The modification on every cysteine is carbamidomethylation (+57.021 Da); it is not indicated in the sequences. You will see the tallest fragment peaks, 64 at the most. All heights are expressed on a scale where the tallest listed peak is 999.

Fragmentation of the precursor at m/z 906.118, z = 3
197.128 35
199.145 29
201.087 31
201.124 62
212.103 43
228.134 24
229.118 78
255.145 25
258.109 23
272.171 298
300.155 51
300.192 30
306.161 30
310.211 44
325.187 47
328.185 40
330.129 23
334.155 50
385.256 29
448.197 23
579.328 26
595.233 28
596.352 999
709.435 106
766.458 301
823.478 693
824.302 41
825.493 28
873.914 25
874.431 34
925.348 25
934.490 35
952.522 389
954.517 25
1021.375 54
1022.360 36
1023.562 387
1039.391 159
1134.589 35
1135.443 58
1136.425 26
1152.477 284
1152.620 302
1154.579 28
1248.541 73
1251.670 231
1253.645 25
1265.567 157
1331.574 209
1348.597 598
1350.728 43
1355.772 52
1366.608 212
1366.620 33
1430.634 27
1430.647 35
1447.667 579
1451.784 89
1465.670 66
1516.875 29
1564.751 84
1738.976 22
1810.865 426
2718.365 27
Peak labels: 596.352 y5 | 823.478 y8 | 1348.597 b11-H2O | 1447.667 b12-H2O | 952.522 y9 | 1023.562 y10 | 766.458 y7 | 272.171 y2 | 1152.477 b9 | 1251.670 y12 | 1366.608 b11 | 1039.391 b8 | 1265.567 b10 | 709.435 y6 | 1451.784 y14 | 1564.751 b13 | 229.118 internal VE | 1248.541 b10-NH3 | 1465.670 b12 | 201.124 internal TV | 1135.443 b9-NH3 | 1021.375 b8-H2O | 300.155 internal VEA | 334.155 b2 | 325.187 internal LPN | 1350.728 y13 | 212.103 internal PN | 824.302 b6 | 328.185 internal VVE | 1022.360 b8-NH3 | 1134.589 y11-H2O | 201.087 internal EA | 300.192 internal TVV | 306.161 a2 | 385.256 y3 | 199.145 internal VV | 595.233 b4 | 579.328 y5-NH3 | 925.348 b7 | 255.145 y2-NH3 | 228.134 internal NL | 258.109 internal AEG | 330.129 internal EAE | 448.197 b3
Assignment: FWNM[+15.9949]DNTNLLTVVEAEGGLPNLPR (99%)
Formula: C120H186N32O38S
Calculated monoisotopic mass: 2715.3327 Da
Share of listed intensity explained: 82%
Cleavages seen: 19 of 23
Precursor neutral mass: 2715.332 Da

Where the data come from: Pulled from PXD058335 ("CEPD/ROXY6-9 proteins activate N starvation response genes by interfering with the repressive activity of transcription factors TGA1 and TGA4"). Source species: Arabidopsis thaliana. Conditions of this sample: strain: Col-0; material: root; treatment: biotin 150 µM, 1 h; extract: streptavidin pull-down of biotinylated proteins. Enzymatic digestion was performed using trypsin. The mass spectrometer was Q Exactive HF. Fragments with a clear isotope pattern were recalculated as singly charged ions.